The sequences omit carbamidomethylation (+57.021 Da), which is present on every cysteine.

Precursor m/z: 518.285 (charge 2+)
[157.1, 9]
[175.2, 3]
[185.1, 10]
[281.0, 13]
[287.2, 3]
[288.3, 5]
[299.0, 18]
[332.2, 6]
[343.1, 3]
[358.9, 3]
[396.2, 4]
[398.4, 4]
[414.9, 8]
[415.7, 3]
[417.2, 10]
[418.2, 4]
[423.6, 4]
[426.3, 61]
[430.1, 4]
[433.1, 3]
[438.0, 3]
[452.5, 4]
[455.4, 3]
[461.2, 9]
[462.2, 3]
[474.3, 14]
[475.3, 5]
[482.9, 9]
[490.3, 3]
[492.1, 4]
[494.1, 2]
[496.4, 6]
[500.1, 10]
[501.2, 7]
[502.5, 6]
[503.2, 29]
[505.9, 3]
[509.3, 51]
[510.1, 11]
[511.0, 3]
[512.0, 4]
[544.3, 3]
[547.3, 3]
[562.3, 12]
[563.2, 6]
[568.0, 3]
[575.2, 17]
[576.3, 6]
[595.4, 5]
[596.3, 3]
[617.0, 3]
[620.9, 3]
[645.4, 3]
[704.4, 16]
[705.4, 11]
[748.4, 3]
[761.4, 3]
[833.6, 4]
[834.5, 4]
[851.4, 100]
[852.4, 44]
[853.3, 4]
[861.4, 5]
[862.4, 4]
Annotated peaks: {"y1": 175.2, "y3": 474.3, "y4": 575.2, "y5": 704.4, "y6": 851.4, "y6(2+)": 426.3, "y7(2+)": 482.9, "b2": 185.1, "b3": 332.2, "b4": 461.2, "b5": 562.3, "b6": 748.4, "b7": 861.4, "y6-H2O(2+)": 417.2, "b5-H2O": 544.3, "a2 or y1-H2O": 157.1, "precursor-H2O(2+)": 509.3, "b4 isotope": 462.2, "y3 isotope": 475.3, "y4 isotope": 576.3, "y6 isotope": 852.4}
Proposed sequence: AIFETWLR
Conf.: 99%
Mods: none; Formula: C50H74N12O12; Calculated monoisotopic mass: 1034.5549 Da; Share of listed intensity explained: 63%; Backbone bonds with an ion: 7 of 7; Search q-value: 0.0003; Species: Ceratopteris richardii; Measured neutral mass: 1034.555 Da; Residues the ladder does not order: none

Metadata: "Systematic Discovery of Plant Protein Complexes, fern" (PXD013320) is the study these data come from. The specimen is from Ceratopteris richardii. Conditions of this sample: run type: fraction series; material: frond extract; extract: native extract, size exclusion chromatography. The proteins underwent trypsin digestion. Spectrometer: Orbitrap Fusion. Expect fragment mass errors of up to 0.5 m/z.